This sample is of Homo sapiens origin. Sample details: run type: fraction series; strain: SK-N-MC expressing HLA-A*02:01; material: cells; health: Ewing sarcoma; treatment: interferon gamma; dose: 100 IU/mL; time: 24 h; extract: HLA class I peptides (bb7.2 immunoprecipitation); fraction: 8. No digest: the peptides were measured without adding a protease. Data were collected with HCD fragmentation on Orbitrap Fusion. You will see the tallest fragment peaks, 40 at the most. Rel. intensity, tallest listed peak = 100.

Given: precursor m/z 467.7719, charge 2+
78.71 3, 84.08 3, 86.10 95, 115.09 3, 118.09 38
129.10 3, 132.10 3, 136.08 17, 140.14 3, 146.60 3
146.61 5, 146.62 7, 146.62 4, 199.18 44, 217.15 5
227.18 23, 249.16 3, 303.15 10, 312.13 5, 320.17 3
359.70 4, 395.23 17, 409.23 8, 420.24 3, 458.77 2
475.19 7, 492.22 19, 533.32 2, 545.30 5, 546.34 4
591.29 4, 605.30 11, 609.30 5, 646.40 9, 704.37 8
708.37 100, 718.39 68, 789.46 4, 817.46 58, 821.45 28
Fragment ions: 86.10 [imm. L/I] | 118.09 [y1] | 136.08 [imm. Y] | 199.18 [a2] | 217.15 [y2] | 227.18 [b2] | 320.17 [internal YR] | 359.70 [b6(2+)] | 409.23 [b7(2+)] | 458.77 [precursor-H2O(2+)] | 492.22 [internal YRGD] | 545.30 [y5] | 546.34 [b4] | 708.37 [y6] | 718.39 [b6] | 789.46 [a7] | 817.46 [b7] | 821.45 [y7]
What it could be: {"LLYRGDVV": "high"}
Modifications: none
Molecular formula: C43H71N11O12
Calculated mass: 933.5284 Da
Bond coverage: 6 of 7
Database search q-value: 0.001
Neutral mass: 933.529 Da